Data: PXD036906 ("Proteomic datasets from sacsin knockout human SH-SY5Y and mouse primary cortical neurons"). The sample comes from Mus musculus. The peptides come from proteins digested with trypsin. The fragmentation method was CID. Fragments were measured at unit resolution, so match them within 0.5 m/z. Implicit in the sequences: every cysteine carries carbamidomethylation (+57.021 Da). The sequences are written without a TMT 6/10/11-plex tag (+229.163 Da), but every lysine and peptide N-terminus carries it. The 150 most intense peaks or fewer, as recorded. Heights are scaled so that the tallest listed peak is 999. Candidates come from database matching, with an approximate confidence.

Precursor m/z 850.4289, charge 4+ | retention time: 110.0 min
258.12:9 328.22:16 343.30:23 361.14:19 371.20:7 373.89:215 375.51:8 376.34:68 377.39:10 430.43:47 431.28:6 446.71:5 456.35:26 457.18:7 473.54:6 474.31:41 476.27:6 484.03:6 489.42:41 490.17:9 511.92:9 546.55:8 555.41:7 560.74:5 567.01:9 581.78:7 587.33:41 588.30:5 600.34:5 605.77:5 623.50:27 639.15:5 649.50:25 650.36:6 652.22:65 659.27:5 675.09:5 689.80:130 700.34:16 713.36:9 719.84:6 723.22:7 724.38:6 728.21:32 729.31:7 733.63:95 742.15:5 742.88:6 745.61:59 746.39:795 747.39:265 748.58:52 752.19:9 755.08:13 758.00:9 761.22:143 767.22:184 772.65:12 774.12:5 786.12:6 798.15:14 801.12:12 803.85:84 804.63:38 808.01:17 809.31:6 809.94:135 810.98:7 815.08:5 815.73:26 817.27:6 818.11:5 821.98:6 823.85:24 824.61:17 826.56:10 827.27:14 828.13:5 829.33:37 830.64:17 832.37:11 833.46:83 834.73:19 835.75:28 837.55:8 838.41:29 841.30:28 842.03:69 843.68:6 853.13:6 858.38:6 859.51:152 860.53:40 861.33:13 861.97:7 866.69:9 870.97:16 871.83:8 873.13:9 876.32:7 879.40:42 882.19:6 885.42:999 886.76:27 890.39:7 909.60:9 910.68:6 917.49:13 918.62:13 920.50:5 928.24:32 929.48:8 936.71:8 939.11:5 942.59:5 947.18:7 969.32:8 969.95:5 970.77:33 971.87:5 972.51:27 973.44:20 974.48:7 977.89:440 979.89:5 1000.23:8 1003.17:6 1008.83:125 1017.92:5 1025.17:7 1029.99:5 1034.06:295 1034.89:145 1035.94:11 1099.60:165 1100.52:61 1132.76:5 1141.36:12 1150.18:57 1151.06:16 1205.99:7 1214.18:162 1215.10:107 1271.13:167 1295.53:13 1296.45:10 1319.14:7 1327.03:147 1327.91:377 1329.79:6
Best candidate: EFCENLSADCRENVIMTQILPCIK 99%
Monoisotopic mass: 3397.6908 Da
Precursor mass error: -1.3 ppm
Share of listed intensity explained: 53%
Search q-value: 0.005
Source protein: Serine/threonine-protein phosphatase 2A 65 kDa regulatory subunit A alpha isoform (Ppp2r1a, Q76MZ3)
Position in protein: 308-331
Taxon: Mus musculus
Neutral mass: 3397.686 Da
Residues whose order the peaks leave open: E1-V14
Matched peaks:
mz,ion
373.89,y4++
376.34,y1
377.39,y1 isotope
430.43,y5++
489.42,y2
649.50,y3
650.36,y3 isotope
746.39,y4
747.39,y4 isotope
859.51,y5
860.53,y5 isotope
885.42,y13-H2O++ or b20+++
977.89,b14++
1034.06,b15++
1099.60,b16++
1150.18,b17++
1214.18,b18++
1327.03,b20++